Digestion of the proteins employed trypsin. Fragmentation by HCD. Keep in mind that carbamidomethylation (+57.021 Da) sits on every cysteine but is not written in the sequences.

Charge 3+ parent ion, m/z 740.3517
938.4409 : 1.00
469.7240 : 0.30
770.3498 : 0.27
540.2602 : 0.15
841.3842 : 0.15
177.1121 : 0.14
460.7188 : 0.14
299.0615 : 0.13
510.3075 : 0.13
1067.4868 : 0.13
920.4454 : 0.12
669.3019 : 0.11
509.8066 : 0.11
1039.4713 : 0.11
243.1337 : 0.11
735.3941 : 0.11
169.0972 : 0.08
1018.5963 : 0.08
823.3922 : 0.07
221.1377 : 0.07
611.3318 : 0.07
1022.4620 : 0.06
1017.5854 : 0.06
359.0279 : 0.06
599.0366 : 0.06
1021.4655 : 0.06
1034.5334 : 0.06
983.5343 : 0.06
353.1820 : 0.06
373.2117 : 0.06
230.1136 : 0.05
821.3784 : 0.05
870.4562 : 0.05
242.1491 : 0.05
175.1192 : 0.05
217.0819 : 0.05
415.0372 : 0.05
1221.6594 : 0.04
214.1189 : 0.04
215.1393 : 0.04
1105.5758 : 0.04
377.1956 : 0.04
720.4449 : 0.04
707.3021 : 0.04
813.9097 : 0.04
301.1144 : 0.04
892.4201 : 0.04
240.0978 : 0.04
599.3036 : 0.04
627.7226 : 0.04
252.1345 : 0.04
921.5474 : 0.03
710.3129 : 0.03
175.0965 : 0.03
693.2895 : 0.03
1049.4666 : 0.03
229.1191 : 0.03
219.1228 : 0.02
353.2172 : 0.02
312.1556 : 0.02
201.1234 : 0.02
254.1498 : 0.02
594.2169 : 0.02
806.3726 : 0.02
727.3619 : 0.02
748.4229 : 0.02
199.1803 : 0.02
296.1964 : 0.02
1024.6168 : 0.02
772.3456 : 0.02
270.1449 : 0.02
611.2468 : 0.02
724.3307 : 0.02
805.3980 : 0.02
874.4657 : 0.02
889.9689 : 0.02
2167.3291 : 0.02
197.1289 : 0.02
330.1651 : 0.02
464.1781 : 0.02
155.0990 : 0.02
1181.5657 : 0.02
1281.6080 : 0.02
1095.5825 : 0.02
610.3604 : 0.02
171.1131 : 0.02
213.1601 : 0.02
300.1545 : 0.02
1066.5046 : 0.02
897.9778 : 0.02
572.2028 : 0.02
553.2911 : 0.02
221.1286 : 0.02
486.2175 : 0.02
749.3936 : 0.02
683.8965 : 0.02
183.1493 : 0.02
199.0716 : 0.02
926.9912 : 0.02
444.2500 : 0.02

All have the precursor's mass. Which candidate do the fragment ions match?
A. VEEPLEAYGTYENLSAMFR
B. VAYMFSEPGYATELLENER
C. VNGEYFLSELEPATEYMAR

Option C: VNGEYFLSELEPATEYMAR. Number of matched b and y ions: 2 for A, 2 for B and 14 for C.

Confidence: 99%
Assignments:
938.4409 y8
469.7240 y8^2
770.3498 y6
540.2602 y4
841.3842 y7
460.7188 y8-H2O^2
1067.4868 y9
669.3019 y5
1039.4713 b9
243.1337 int. EL
169.0972 int. PA
823.3922 b7
1022.4620 b9-H2O isotope
1021.4655 b9-H2O
175.1192 y1
217.0819 int. SE
214.1189 b2
215.1393 int. EL-CO
377.1956 y3
301.1144 int. NGE
892.4201 b8-H2O
252.1345 int. PAT-H2O
710.3129 b6
693.2895 b6-NH3
1049.4666 y9-H2O
312.1556 int. LSE-H2O
201.1234 int. LS
806.3726 b7-NH3
270.1449 int. PAT
330.1651 int. LSE
464.1781 int. NGEY
1281.6080 b11
199.0716 int. SE-H2O